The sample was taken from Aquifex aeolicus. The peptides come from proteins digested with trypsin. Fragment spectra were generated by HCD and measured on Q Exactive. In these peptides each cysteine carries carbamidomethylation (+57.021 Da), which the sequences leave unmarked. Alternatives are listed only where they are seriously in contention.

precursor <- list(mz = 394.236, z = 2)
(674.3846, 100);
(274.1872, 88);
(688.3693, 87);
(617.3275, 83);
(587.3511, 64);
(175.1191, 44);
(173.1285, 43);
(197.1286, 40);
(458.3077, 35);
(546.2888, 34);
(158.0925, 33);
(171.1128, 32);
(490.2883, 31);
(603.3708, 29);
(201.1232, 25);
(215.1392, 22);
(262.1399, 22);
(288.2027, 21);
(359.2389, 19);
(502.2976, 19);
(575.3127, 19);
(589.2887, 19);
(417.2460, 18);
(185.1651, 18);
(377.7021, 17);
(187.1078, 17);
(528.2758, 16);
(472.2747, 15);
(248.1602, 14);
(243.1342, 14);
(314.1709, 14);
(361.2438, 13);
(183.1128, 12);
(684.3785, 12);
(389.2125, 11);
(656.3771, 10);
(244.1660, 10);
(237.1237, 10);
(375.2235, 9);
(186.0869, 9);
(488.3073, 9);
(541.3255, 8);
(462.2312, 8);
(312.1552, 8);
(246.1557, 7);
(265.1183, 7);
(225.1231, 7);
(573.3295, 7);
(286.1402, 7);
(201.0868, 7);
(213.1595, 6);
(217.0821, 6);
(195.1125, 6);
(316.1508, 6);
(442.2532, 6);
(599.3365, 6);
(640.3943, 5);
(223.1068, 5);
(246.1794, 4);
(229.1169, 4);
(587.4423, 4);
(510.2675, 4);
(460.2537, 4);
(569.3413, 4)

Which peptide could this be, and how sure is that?
LSEVIAR
Posterior probability: 99%

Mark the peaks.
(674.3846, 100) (y6);
(274.1872, 88) (unknown);
(688.3693, 87) (unknown);
(617.3275, 83) (unknown);
(587.3511, 64) (y5);
(175.1191, 44) (y1);
(173.1285, 43) (a2);
(197.1286, 40) (unknown);
(458.3077, 35) (y4);
(546.2888, 34) (unknown);
(158.0925, 33) (y1-NH3);
(171.1128, 32) (unknown);
(490.2883, 31) (unknown);
(603.3708, 29) (unknown);
(201.1232, 25) (b2);
(215.1392, 22) (unknown);
(262.1399, 22) (unknown);
(288.2027, 21) (unknown);
(359.2389, 19) (y3);
(502.2976, 19) (unknown);
(575.3127, 19) (unknown);
(589.2887, 19) (unknown);
(417.2460, 18) (unknown);
(185.1651, 18) (unknown);
(377.7021, 17) (unknown);
(187.1078, 17) (unknown);
(528.2758, 16) (unknown);
(472.2747, 15) (unknown);
(248.1602, 14) (unknown);
(243.1342, 14) (unknown);
(314.1709, 14) (unknown);
(361.2438, 13) (unknown);
(183.1128, 12) (b2-H2O);
(684.3785, 12) (unknown);
(389.2125, 11) (unknown);
(656.3771, 10) (y6-H2O);
(244.1660, 10) (unknown);
(237.1237, 10) (unknown);
(375.2235, 9) (unknown);
(186.0869, 9) (unknown);
(488.3073, 9) (unknown);
(541.3255, 8) (unknown);
(462.2312, 8) (unknown);
(312.1552, 8) (b3-H2O);
(246.1557, 7) (y2);
(265.1183, 7) (unknown);
(225.1231, 7) (unknown);
(573.3295, 7) (unknown);
(286.1402, 7) (unknown);
(201.0868, 7) (unknown);
(213.1595, 6) (unknown);
(217.0821, 6) (unknown);
(195.1125, 6) (unknown);
(316.1508, 6) (int. SEV);
(442.2532, 6) (unknown);
(599.3365, 6) (unknown);
(640.3943, 5) (unknown);
(223.1068, 5) (unknown);
(246.1794, 4) (unknown);
(229.1169, 4) (unknown);
(587.4423, 4) (unknown);
(510.2675, 4) (unknown);
(460.2537, 4) (unknown);
(569.3413, 4) (y5-H2O)
Probably co-isolated: VADIDVR, charge 2, m/z 394.22; its peaks: b2 171.1128, y2 274.1872, b3 286.1402, y3 389.2125, y4 502.2976, y5 617.3275